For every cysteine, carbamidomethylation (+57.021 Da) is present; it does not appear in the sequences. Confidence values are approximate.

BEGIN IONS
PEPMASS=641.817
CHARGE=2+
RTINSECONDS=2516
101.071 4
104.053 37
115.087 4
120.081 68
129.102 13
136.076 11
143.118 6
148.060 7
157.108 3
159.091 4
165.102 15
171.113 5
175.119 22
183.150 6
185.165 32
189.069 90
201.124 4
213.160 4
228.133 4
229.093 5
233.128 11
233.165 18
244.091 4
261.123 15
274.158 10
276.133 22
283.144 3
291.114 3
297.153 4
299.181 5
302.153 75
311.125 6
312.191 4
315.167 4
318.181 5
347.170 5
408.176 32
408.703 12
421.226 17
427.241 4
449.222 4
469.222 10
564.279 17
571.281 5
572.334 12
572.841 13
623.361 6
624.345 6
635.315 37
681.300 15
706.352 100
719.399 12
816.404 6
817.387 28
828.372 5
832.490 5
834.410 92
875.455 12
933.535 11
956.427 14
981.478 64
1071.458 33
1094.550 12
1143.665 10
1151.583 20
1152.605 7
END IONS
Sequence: MGLFQAARPYE (near certain)
Formula: C58H87N15O16S | Explained intensity: 71% | Taxon: Caulobacter vibrioides | Termini: one end was not made by the enzyme | Residues whose order the peaks leave open: none
Fragment ions: 101.071 -> immonium Q | 104.053 -> immonium M | 120.081 -> immonium F | 136.076 -> immonium Y | 143.118 -> int GL-CO | 148.060 -> y1 | 171.113 -> int GL | 189.069 -> b2 | 233.128 -> int PY-CO | 261.123 -> int PY | 274.158 -> a3 | 276.133 -> int FQ | 299.181 -> int AAR | 302.153 -> b3 | 311.125 -> y2 | 318.181 -> int GLF | 347.170 -> int FQA | 408.176 -> y3 | 408.703 -> y7-H2O++ | 421.226 -> a4 | 427.241 -> int QAAR | 449.222 -> b4 | 564.279 -> y4 | 635.315 -> y5 | 706.352 -> y6 | 816.404 -> y7-H2O | 817.387 -> y7-NH3 | 834.410 -> y7 | 875.455 -> b8 | 981.478 -> y8 | 1151.583 -> y10

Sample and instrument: Organism: Caulobacter vibrioides. The sample: strain: NA1000 derivative; material: cells; extract: anti-FLAG co-immunoprecipitation after formaldehyde crosslinking. Digestion: trypsin. Acquisition: HCD on Q Exactive Plus.